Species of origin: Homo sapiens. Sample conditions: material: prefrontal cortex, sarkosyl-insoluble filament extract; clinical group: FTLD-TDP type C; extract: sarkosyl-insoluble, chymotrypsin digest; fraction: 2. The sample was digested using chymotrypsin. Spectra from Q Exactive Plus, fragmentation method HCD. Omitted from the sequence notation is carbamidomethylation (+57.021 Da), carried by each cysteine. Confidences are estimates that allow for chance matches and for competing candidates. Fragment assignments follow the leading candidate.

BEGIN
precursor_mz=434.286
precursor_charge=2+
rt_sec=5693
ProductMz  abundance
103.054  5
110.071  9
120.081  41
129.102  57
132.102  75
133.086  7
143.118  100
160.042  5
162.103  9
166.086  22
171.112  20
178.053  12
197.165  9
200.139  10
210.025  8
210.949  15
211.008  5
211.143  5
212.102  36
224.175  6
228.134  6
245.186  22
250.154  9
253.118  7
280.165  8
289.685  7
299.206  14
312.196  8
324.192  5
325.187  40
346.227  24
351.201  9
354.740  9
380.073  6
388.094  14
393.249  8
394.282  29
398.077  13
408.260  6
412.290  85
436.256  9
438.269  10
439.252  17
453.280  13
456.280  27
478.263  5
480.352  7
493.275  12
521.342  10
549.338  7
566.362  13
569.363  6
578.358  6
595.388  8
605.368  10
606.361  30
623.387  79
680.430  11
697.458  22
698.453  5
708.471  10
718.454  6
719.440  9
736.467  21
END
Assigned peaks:
mz,ion
132.102,y1
143.118,a2
171.112,b2
200.139,int. NL-CO
211.143,int. LP
212.102,int. PN
228.134,int. NL
245.186,y2
299.206,b3
312.196,b6^2+
325.187,int. LPN
394.282,b4-H2O
412.290,b4
438.269,y4-H2O
439.252,y4-NH3
453.280,int. KLPN
456.280,y4
569.363,y5
595.388,a6
605.368,b6-H2O
606.361,b6-NH3
623.387,b6
680.430,y6-NH3
697.458,y6
708.471,a7
718.454,b7-H2O
719.440,b7-NH3
736.467,b7
First choice: GLKLPNLL
Confidence: 0.99
Mods: none
Intensity explained: 64%
Bonds covered: 5 of 7
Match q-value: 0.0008
Protein match: Sorting and assembly machinery component 50 homolog (SAMM50, Q9Y512)
Species: Homo sapiens
Residues whose order the peaks leave open: G1-L2, P5-N6